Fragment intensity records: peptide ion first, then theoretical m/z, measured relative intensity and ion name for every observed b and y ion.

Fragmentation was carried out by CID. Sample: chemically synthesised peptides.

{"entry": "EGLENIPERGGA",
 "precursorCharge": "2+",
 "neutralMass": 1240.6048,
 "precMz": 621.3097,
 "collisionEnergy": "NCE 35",
 "MZ": [300.16,360.20,429.20,489.24,519.76,528.28,543.24,548.28,576.79,586.29,656.33,699.38,813.42,882.42,942.46],
 "ab": [20,20,30,10,30,20,70,30,160,1000,280,60,90,20,20],
 "ion": ["b3","y4","b4","y5","b9^2","y10^2","b5","b10^2","b11^2","y6","b6","y7","y8","b8","y9"]}

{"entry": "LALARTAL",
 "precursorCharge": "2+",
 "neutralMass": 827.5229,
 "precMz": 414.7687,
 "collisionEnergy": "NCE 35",
 "MZ": [132.10,185.13,203.14,266.17,298.21,304.19,313.70,322.71,349.22,358.23,369.25,460.29,525.35,531.32,626.40,644.41,697.44,715.45],
 "ab": [40,460,60,20,140,10,30,240,250,60,90,80,40,310,40,1000,210,80],
 "ion": ["y1","b2","y2","y5^2","b3","y3","b6^2","y6^2","b7^2","y7^2","b4","y4","b5","y5","b6","y6","b7","y7"]}

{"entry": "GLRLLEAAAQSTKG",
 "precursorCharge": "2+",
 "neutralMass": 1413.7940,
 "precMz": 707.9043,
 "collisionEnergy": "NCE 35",
 "MZ": [204.13,305.18,327.21,331.68,367.20,377.23,392.21,412.75,431.72,440.30,448.27,488.26,512.30,520.27,553.38,555.82,591.31,606.34,622.85,662.35,670.39,679.39,682.42,733.38,753.46,824.50,862.43,895.54,975.51,1023.59,1088.59,1110.63,1211.67],
 "ab": [41,71,92,20,20,20,184,92,31,51,112,31,82,122,286,92,204,735,92,275,561,357,561,286,326,694,122,602,61,1000,122,469,796],
 "ion": ["y2","y3","b3","y7^2","y8^2","b7^2","y4","b8^2","y9^2","b4","b9^2","y10^2","b10^2","y5","b5","b11^2","y6","b12^2","y12^2","y7","b13^2","y13^2","b6","y8","b7","b8","y9","b9","y10","b10","y11","b11","b12"]}